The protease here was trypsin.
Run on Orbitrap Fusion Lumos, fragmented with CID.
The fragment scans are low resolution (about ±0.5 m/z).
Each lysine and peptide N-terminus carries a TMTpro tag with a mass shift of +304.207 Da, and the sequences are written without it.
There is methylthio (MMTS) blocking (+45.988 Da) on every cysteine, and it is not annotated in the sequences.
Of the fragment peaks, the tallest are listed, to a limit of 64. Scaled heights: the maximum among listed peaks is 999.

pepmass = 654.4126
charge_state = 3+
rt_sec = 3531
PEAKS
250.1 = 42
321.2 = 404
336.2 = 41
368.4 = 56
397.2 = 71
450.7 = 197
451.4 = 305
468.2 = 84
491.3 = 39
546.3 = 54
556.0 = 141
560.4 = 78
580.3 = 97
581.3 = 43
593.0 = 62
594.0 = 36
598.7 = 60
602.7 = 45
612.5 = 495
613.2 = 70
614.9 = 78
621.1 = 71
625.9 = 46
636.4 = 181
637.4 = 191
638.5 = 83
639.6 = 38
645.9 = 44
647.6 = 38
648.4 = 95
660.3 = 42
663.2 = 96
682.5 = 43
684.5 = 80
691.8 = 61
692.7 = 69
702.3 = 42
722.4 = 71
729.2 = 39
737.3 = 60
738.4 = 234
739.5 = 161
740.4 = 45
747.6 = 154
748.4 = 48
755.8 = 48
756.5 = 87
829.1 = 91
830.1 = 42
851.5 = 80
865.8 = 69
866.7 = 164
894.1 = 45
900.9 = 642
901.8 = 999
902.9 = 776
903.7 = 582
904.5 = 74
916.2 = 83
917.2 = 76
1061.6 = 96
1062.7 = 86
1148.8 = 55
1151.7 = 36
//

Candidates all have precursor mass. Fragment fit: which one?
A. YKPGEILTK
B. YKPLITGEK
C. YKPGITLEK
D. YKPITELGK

Answer: B

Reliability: 0.99
Fragment ions: b2²⁺ = 450.7 | y1 = 451.4 | b1 = 468.2 | b4²⁺ = 556.0 | y2 = 580.3 | y2 M+1 = 581.3 | b5²⁺ = 612.5 | y3 = 637.4 | y3 M+1 = 638.5 | p-H2O³⁺ = 648.4 | b6²⁺ = 663.2 | y4 = 738.4 | y8²⁺ = 747.6 | y5 = 851.5 | y7 = 1061.6